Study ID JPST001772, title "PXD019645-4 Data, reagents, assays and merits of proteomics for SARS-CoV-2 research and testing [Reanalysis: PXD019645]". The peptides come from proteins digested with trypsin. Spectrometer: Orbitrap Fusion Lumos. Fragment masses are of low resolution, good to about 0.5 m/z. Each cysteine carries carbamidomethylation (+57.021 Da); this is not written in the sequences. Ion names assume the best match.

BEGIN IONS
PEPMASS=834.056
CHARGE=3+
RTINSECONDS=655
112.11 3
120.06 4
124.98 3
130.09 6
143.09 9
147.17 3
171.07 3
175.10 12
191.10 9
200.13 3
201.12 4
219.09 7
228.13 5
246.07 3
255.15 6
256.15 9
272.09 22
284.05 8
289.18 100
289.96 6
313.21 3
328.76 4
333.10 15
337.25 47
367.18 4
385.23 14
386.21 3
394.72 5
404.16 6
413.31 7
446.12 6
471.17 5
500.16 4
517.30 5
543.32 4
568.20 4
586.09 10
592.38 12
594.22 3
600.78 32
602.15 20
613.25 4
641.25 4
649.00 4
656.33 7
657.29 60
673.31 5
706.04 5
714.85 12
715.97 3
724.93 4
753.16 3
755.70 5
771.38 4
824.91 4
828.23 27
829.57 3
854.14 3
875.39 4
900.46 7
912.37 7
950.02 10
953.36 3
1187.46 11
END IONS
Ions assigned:
m/z 175.10: y1 +R
m/z 289.18: y2 +N
m/z 404.16: y3 +D
m/z 673.31: y5 +LR
m/z 337.25: y5 2+
m/z 394.72: y6 2+ +D
m/z 600.78: y9 2+ +PWE
m/z 657.29: y10 2+ +I
m/z 714.85: y11 2+ +D
m/z 950.02: y15 2+
m/z 219.09: b2 +SM
m/z 333.10: b3 +N
m/z 446.12: b4 +L
m/z 602.15: b5 +R
m/z 1187.46: b10
m/z 594.22: b10 2+
m/z 272.09: y2-NH3
m/z 656.33: y5-NH3
m/z 771.38: y6-NH3
m/z 900.46: y7-NH3
m/z 201.12: b2-H2O
m/z 191.10: a2
Top hit: SMNLRPEEDDIPWEDLRDNR [firm, 99%]
PTMs: none
Chemical formula: C104H162N32O38S
Share of listed intensity explained: 63%
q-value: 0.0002
Stretches of unproven order: S1-M2, P6-D9, P12-E14, L16-R17